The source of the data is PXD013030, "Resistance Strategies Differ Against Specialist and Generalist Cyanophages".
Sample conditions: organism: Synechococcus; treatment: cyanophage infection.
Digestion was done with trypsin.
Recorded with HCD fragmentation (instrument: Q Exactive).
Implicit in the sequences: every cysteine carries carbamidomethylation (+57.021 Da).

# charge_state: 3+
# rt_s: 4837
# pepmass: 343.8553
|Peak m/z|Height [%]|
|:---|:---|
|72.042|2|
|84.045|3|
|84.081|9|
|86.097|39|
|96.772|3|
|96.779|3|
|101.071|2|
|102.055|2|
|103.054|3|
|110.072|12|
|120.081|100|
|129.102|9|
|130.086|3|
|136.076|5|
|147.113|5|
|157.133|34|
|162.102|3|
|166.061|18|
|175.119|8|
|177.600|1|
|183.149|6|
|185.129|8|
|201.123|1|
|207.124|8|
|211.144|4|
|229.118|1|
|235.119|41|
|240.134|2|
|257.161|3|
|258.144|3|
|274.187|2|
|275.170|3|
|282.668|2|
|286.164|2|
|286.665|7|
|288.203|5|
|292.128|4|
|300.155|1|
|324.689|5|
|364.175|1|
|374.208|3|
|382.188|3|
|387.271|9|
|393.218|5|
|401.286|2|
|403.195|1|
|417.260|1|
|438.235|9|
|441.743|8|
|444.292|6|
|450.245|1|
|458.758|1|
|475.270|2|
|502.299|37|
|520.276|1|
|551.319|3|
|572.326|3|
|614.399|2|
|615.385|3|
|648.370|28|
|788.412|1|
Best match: FPHPIYQK
Assignment confidence: almost certain, 99%
Elemental formula: C51H72N12O11
Monoisotopic mass: 1028.5444 Da
Error: -0.3 ppm
Intensity explained: 64%
Cleavages seen: 7 of 7
Neutral mass: 1028.544 Da
Order not shown by the fragments: none
What each peak is:
147.113: y(1)
275.170: y(2)
438.235: y(3)
551.319: y(4)
648.370: y(5)
324.689: y(5)++
393.218: y(6)++
441.743: y(7)++
382.188: b(3)
129.102: y(1)-H2O
130.086: y(1)-NH3
257.161: y(2)-H2O
258.144: y(2)-NH3
364.175: b(3)-H2O
183.149: int PI-CO
207.124: int PH-CO
211.144: int PI
235.119: int PH
292.128: int YQ
374.208: int PIY
84.045: imm(Q-NH3)
84.081: imm(K-NH3)
86.097: imm(L/I)
101.071: imm(Q)
110.072: imm(H)
120.081: imm(F)
136.076: imm(Y)